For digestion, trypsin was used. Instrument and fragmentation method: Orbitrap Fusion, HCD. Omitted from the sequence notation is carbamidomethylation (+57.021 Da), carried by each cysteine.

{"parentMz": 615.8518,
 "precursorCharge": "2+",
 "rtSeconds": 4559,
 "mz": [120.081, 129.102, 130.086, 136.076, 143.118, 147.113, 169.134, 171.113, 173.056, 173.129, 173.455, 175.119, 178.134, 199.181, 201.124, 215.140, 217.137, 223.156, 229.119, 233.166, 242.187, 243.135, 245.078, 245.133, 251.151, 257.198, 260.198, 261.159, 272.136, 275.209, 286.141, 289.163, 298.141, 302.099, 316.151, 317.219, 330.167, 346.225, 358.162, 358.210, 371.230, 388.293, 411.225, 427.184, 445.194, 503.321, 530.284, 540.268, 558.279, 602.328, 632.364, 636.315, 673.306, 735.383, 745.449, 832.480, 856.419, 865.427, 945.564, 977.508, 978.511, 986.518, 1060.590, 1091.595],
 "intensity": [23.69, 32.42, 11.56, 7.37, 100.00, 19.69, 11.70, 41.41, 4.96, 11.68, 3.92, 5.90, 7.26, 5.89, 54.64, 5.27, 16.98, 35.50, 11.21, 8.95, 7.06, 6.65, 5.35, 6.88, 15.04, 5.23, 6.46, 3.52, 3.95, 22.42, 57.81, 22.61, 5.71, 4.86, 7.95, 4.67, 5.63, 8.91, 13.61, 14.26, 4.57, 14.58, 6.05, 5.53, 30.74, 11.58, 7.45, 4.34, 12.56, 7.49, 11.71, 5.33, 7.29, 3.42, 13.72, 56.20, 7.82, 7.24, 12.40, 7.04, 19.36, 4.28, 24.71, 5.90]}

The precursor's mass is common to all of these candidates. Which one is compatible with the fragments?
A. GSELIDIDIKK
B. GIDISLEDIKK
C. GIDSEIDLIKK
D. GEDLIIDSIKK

The answer is B.

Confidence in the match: 99%
Peak labels:
143.118,a2
286.141,b3
832.480,y7
201.124,internal IS
171.113,b2
129.102,y1-H2O
445.194,internal SLED
1060.590,y9
275.209,y2
147.113,y1
388.293,y3
745.449,y6
358.162,internal LED
945.564,y8
632.364,y5
173.129,internal IS-CO
503.321,y4
130.086,y1-NH3
229.119,internal ID
316.151,internal DIS
242.187,internal IK
243.135,internal LE
298.141,internal DIS-H2O
330.167,internal SLE
245.078,internal ED
215.140,internal LE-CO
257.198,y2-H2O